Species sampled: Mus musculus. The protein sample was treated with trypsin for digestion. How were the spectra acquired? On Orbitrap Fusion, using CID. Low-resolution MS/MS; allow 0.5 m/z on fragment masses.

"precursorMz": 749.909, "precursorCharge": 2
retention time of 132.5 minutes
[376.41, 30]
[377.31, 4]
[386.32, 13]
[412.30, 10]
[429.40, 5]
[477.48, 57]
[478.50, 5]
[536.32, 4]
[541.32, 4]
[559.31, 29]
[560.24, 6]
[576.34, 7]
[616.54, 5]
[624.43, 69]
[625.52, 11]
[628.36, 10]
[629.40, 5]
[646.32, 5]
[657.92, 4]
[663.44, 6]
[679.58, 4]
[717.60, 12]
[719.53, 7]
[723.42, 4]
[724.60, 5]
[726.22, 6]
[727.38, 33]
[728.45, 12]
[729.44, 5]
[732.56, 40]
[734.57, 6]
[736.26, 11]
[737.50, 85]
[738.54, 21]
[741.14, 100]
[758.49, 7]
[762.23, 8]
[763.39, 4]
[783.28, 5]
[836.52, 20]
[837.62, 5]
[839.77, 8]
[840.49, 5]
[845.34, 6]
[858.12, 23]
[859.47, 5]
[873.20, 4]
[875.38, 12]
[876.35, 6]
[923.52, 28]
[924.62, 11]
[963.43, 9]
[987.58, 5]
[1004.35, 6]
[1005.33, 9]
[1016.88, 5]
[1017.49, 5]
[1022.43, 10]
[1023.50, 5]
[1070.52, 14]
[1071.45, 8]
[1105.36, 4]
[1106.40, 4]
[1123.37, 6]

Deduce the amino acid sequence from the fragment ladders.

The precursor at m/z 749.909, charge 2+, has a neutral mass of 1497.803 Da.

We read the y series from the C-terminus, starting from water plus a proton (19.018):
y1 376.41: +357.39 = K(+229.16)
y2 477.48: +101.07 = T
y3 624.43: +146.95 = F
y4 737.50: +113.07 = L/I
y5 836.52: +99.02 = V
y6 923.52: +87.00 = S
y7 1070.52: +147.00 = F
The last y ion falls 428.29 short of MH+, which corresponds to possibly A + K(+229.16)

b ladder, starting at 1.007 for a proton, read from the N-terminus:
b ion 576.34: +575.33 = residues not identified by this step
b ion 762.23: +185.89 = possibly W, or A + D, or E + G, or S + V
b ion 875.38: +113.15 = L/I
b ion 1022.43: +147.05 = F
Remaining mass between the last b ion and MH+ - H2O: 458.37 = possibly K(+229.16) + T

That gives [gap 428.29]FSVLFTK(tmt); these steps do not settle the rest. L is written for L/I.

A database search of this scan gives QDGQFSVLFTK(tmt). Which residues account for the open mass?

428.29 Da is QDGQ, whose residues add up to 428.166.
The peptide's calculated mass is 1497.803 Da.

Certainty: near certain, 99%
Fragment assignments:
376.41: y1
477.48: y2
624.43: y3
737.50: y4
836.52: y5
923.52: y6
1070.52: y7
628.36: y9 2+
576.34: b5
762.23: b7
875.38: b8
1022.43: b9
719.53: y4-H2O
646.32: b6-NH3
1106.40: b10-NH3
741.14: p-H2O 2+
377.31: y1 iso1
478.50: y2 iso1
625.52: y3 iso1
738.54: y4 iso1
763.39: b7 iso1
837.62: y5 iso1
876.35: b8 iso1
924.62: y6 iso1
1023.50: b9 iso1
1071.45: y7 iso1